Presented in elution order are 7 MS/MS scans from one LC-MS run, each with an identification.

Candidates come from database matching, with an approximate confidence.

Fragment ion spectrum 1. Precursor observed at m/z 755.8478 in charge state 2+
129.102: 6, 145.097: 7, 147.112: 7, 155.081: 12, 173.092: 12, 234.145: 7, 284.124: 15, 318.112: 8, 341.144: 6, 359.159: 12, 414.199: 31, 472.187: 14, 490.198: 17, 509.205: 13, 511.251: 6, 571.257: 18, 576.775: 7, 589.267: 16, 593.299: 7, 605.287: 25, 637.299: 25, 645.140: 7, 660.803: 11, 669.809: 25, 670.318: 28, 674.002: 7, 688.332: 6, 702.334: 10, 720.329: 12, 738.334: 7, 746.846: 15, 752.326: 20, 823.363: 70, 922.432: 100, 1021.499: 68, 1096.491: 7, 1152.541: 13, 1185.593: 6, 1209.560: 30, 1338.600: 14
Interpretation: ATEGMVVADKNC[+58.0055]SK (prob. 90%)
Source protein: Proteasome subunit beta type-7 (Psmb7, P70195)
Ions assigned: 147.11 is y1 | 234.15 is y2 | 509.21 is y4 | 637.30 is y5 | 752.33 is y6 | 823.36 is y7 | 922.43 is y8 | 1021.50 is y9 | 511.25 is y9²⁺ | 1152.54 is y10 | 576.78 is y10²⁺ | 1209.56 is y11 | 605.29 is y11²⁺ | 1338.60 is y12 | 669.81 is y12²⁺ | 720.33 is y13²⁺ | 173.09 is b2 | 359.16 is b4 | 490.20 is b5 | 589.27 is b6 | 688.33 is b7 | 129.10 is y1-H2O | 660.80 is y12-H2O²⁺ | 155.08 is b2-H2O | 284.12 is b3-H2O | 341.14 is b4-H2O | 472.19 is b5-H2O | 571.26 is b6-H2O | 670.32 is b7-H2O | 145.10 is a2 | 746.85 is prec-H2O²⁺ | 318.11 is int. EGM

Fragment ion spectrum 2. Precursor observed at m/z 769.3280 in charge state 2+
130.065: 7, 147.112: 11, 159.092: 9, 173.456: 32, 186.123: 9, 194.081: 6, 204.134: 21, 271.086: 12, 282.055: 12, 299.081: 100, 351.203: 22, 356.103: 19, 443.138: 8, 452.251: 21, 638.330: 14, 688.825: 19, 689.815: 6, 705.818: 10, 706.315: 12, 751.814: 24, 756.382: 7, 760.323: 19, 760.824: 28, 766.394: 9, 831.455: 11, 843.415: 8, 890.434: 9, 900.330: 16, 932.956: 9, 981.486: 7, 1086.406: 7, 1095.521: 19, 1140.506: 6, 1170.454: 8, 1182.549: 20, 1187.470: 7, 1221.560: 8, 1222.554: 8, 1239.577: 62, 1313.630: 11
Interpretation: C[+58.0055]HGSGGSQQWTFGK (prob. 90%)
Source protein: Polypeptide N-acetylgalactosaminyltransferase 11 (Galnt11, Q921L8)
Ions assigned: 147.11 is y1 | 204.13 is y2 | 351.20 is y3 | 452.25 is y4 | 638.33 is y5 | 766.39 is y6 | 981.49 is y8 | 1095.52 is y10 | 1182.55 is y11 | 1239.58 is y12 | 688.83 is y13²⁺ | 299.08 is b2 | 356.10 is b3 | 443.14 is b4 | 900.33 is b9 | 1086.41 is b10 | 1187.47 is b11 | 186.12 is y2-H2O | 1221.56 is y12-H2O | 1222.55 is y12-NH3 | 271.09 is a2 | 760.32 is prec-H2O²⁺ | 760.82 is prec-NH3²⁺ | 159.09 is Imm-W

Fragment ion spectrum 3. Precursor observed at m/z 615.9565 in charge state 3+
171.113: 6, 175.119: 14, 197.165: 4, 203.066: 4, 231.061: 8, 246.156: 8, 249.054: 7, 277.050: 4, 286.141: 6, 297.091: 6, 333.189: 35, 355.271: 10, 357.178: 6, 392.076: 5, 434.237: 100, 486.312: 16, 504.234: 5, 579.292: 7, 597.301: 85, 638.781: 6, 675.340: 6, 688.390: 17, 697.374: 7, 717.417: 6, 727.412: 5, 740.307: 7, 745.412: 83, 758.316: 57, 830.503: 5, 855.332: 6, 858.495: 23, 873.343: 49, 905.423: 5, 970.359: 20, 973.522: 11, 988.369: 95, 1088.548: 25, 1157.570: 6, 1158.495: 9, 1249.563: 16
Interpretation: KLLMMAGIDDC[+58.0055]YTSAR (prob. 90%)
Ions assigned: 175.12 is y1 | 246.16 is y2 | 333.19 is y3 | 434.24 is y4 | 597.30 is y5 | 758.32 is y6 | 873.34 is y7 | 988.37 is y8 | 355.27 is b3 | 486.31 is b4 | 688.39 is b6 | 745.41 is b7 | 858.50 is b8 | 973.52 is b9 | 1088.55 is b10 | 1249.56 is b11 | 579.29 is y5-H2O | 740.31 is y6-H2O | 855.33 is y7-H2O | 970.36 is y8-H2O | 717.42 is a7 | 830.50 is a8 | 171.11 is int. GI | 203.07 is int. DD-CO | 231.06 is int. DD | 249.05 is int. DC[+58.0055]-CO | 277.05 is int. DC[+58.0055] | 286.14 is int. GID | 357.18 is int. AGID | 392.08 is int. DDC[+58.0055]

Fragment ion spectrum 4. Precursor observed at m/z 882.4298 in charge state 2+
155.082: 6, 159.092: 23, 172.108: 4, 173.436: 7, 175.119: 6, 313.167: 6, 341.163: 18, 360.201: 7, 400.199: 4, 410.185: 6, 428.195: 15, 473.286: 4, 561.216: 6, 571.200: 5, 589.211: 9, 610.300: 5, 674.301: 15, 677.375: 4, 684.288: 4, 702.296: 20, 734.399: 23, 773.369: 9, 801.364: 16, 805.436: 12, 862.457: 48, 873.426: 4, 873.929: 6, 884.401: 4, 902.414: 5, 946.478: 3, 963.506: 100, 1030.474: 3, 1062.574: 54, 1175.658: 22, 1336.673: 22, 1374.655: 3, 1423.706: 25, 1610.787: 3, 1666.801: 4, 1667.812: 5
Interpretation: PGWSC[+58.0055]LVTGAGGFLGQR (prob. 90%)
Ions assigned: 175.12 is y1 | 360.20 is y3 | 473.29 is y4 | 677.38 is y6 | 734.40 is y7 | 805.44 is y8 | 862.46 is y9 | 963.51 is y10 | 1062.57 is y11 | 1175.66 is y12 | 1336.67 is y13 | 1423.71 is y14 | 1666.80 is y16 | 155.08 is b2 | 341.16 is b3 | 428.20 is b4 | 589.21 is b5 | 702.30 is b6 | 801.36 is b7 | 902.41 is b8 | 1030.47 is b10 | 946.48 is y10-NH3 | 410.19 is b4-H2O | 571.20 is b5-H2O | 684.29 is b6-H2O | 884.40 is b8-H2O | 313.17 is a3 | 400.20 is a4 | 561.22 is a5 | 674.30 is a6 | 773.37 is a7 | 873.43 is prec-H2O²⁺ | 873.93 is prec-NH3²⁺ | 159.09 is Imm-W | 1667.81 is y16 13C

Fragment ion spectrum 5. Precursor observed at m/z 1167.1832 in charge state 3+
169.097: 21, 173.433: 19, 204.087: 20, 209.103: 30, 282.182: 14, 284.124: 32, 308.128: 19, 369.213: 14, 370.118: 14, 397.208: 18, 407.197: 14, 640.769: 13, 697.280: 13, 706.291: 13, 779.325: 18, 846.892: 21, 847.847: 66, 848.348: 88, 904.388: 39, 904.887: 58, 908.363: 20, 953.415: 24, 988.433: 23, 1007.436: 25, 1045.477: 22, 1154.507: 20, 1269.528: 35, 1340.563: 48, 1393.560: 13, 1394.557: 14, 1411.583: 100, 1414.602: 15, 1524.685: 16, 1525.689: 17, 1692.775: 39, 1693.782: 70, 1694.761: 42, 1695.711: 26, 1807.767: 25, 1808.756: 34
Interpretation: AHC[+58.0055]LSEVEHDTMPADLPAIAADFVEDQEVC[+58.0055]K (prob. 90%)
Source protein: Albumin (Alb, P07724)
Ions assigned: 308.13 is y2 | 407.20 is y3 | 779.33 is y6 | 908.36 is y7 | 1007.44 is y8 | 1154.51 is y9 | 1269.53 is y10 | 1340.56 is y11 | 1524.69 is y13 | 1692.78 is y15 | 846.89 is y15²⁺ | 209.10 is b2 | 370.12 is b3 | 640.77 is b11²⁺ | 1411.58 is b12 | 706.29 is b12²⁺ | 847.85 is b15²⁺ | 1807.77 is b16 | 904.39 is b16²⁺ | 988.43 is b18²⁺ | 1393.56 is b12-H2O | 697.28 is b12-H2O²⁺ | 169.10 is int. PA | 282.18 is int. LPA | 284.12 is int. PAD | 397.21 is int. PADL | 848.35 is b15²⁺ 13C | 904.89 is b16²⁺ 13C | 1394.56 is b12-H2O 13C | 1525.69 is y13 13C | 1693.78 is y15 13C | 1694.76 is y15 13C2 | 1808.76 is b16 13C

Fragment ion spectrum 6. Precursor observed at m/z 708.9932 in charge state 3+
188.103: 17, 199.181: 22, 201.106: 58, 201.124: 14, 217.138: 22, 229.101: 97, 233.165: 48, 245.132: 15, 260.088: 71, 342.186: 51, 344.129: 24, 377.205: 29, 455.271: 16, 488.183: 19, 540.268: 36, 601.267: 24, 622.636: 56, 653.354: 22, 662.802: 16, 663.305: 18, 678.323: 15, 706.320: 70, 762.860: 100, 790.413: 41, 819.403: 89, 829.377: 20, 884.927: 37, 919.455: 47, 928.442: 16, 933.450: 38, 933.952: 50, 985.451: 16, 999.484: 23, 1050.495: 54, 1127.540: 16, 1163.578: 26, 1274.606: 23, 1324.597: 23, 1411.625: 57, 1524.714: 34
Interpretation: SGDPMILSC[+58.0055]LMEHLYTEK (prob. 90%)
Source protein: Golgi apparatus protein 1 (Glg1, Q61543)
Ions assigned: 377.21 is y3 | 540.27 is y4 | 653.35 is y5 | 790.41 is y6 | 919.46 is y7 | 1050.50 is y8 | 1163.58 is y9 | 1324.60 is y10 | 662.80 is y10²⁺ | 1411.63 is y11 | 706.32 is y11²⁺ | 1524.71 is y12 | 762.86 is y12²⁺ | 819.40 is y13²⁺ | 884.93 is y14²⁺ | 933.45 is y15²⁺ | 622.64 is y15³⁺ | 260.09 is b3 | 488.18 is b5 | 601.27 is b6 | 201.11 is int. PM-CO | 201.12 is int. LS | 217.14 is int. MI-CO | 229.10 is int. PM | 245.13 is int. MI | 342.19 is int. PMI | 344.13 is int. DPM | 455.27 is int. PMIL | 663.31 is y10²⁺ 13C | 933.95 is y15²⁺ 13C

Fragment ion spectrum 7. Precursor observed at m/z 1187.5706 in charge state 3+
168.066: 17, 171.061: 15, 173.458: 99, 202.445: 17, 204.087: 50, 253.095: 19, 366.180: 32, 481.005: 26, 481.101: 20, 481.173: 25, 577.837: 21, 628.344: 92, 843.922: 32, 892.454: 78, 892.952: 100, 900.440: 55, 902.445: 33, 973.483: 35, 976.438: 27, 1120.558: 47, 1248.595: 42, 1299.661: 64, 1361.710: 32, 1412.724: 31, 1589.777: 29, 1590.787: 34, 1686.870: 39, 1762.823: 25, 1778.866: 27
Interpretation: DHLPTPGEEPLILM[+15.9949]C[+58.0055]GPPPMIQFAC[+58.0055]LPNLER (prob. 90%)
Source protein: NADH-cytochrome b5 reductase 3 (Cyb5r3, Q9DCN2)
Ions assigned: 628.34 is y5 | 902.45 is y7 | 973.48 is y8 | 1120.56 is y9 | 1248.60 is y10 | 1361.71 is y11 | 1589.78 is y13 | 1686.87 is y14 | 843.92 is y14²⁺ | 892.45 is y15²⁺ | 253.10 is b2 | 366.18 is b3 | 976.44 is b9 | 1299.66 is b12 | 1412.72 is b13 | 892.95 is y15²⁺ 13C | 1590.79 is y13 13C

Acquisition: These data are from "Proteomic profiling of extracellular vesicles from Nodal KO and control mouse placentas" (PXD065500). Organism(s): Mus musculus. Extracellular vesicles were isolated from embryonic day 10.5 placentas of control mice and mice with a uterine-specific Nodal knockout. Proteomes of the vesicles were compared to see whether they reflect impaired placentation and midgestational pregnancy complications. The sample: material: placental extracellular vesicles; time: embryonic day 10.5; extract: size exclusion chromatography EVs, gel band. Cleavage enzyme: trypsin. MS used: Orbitrap Fusion.